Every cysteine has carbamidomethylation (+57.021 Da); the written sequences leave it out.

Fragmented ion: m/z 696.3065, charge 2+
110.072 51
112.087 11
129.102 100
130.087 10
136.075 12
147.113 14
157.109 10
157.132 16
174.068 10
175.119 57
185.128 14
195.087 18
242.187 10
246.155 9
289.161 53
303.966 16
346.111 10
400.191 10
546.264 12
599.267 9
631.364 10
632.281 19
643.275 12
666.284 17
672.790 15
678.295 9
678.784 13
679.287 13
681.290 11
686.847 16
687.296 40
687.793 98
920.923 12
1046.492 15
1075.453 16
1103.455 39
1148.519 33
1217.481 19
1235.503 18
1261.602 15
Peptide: HGESLWNQENR with a sodium ion in place of a proton (+21.982 Da) (unlocalised)
Probability: 90%
Protein match: Phosphoglycerate mutase 2 (Pgam2, O70250)
Position in protein: 11-21
Precursor neutral mass: 1390.598 Da
Fragment matches:
mz,ion
110.072,Imm-H
112.087,Imm-R-NH3
157.109,y1-H2O
175.119,y1
195.087,b2
289.161,y2
346.111,b3
400.191,y3-H2O
546.264,y4
599.267,y9²⁺
643.275,y5-NH3
687.296,precursor-H2O²⁺
687.793,precursor-NH3²⁺
1046.492,y8
1075.453,a9
1103.455,b9
1217.481,b10

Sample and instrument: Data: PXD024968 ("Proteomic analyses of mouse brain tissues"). The origin of the sample is Mus musculus. The protease used was trypsin. Fragmentation was carried out by HCD, with Q Exactive HF as the instrument.